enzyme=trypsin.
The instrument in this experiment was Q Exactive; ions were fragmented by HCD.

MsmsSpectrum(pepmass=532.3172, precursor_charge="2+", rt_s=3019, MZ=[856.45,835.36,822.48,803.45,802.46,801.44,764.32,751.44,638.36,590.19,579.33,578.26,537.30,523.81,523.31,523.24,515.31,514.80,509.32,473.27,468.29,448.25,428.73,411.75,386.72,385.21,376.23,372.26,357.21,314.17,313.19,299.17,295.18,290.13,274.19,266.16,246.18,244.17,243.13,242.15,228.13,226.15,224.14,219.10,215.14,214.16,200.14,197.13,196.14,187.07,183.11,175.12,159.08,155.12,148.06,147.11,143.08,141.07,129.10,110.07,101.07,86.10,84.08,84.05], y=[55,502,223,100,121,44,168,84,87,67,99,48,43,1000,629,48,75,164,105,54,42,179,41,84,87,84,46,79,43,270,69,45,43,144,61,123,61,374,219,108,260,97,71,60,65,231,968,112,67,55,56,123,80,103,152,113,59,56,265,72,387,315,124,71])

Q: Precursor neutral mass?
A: 1062.620 Da, found by subtracting 1.00728 from the m/z and multiplying the difference by 2.

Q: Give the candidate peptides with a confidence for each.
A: QLALEHKPK
Estimated probability: 0.99

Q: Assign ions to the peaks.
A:
147.11,y1
244.17,y2
372.26,y3
509.32,y4
638.36,y5
751.44,y6
376.23,y6^2
822.48,y7
411.75,y7^2
468.29,y8^2
242.15,b2
313.19,b3
129.10,y1-18
226.15,y2-18
224.14,b2-18
295.18,b3-18
537.30,b5-18
802.46,b7-18
803.45,b7-17
101.07,a1
214.16,a2
523.31,precursor-18^2
523.81,precursor-17^2
215.14,internal-LE-28
243.13,internal-LE
266.16,internal-HK
314.17,internal-ALE
84.05,Imm-E-18
84.08,Imm-K-17
86.10,Imm-L/I
110.07,Imm-H

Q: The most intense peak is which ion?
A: The peak at m/z 523.81 is precursor-17^2: the whole peptide after loss of ammonia.

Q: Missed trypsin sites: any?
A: There are none.

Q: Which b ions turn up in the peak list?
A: b2 and b3.

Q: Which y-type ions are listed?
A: y1, y2, y3, y4, y5, y6, y7 and y8.